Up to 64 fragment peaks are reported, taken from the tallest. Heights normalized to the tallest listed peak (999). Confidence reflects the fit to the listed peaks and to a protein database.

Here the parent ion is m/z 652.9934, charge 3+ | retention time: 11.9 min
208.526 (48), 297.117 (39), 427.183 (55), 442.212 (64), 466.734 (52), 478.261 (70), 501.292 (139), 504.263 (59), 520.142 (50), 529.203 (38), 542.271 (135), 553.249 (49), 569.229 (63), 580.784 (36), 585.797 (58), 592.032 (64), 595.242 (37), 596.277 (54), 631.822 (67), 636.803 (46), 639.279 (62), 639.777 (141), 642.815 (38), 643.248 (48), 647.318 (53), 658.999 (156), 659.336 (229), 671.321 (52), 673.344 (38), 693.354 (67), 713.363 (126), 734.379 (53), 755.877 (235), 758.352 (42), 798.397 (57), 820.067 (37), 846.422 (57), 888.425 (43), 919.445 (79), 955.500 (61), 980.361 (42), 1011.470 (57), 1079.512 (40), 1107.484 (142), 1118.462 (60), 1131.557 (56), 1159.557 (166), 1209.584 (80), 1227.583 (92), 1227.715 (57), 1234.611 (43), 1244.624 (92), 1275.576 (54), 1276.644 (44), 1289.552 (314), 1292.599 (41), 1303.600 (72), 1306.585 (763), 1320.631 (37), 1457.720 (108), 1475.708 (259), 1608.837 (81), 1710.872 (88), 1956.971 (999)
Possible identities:
- HQT(-h2o)VPQNTGGKNPDPWAK 35%
- none of these 65%
Measured neutral mass: 1955.958 Da
Ion assignments: 478.261 y_8 2+, 501.292 y_4, 585.797 y_11 2+, 642.815 y_12 2+, 647.318 prec-NH3 3+, 673.344 b_6, 713.363 y_6, 846.422 y_16 2+, 888.425 b_8, 955.500 y_8, 1227.583 b_12-NH3, 1244.624 b_12, 1608.837 y_15, 1956.971 prec

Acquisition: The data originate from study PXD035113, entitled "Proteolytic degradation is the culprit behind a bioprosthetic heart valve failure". The biological material was derived from Homo sapiens. Protease for the digest: trypsin. Tandem mass spectra were obtained on maXis.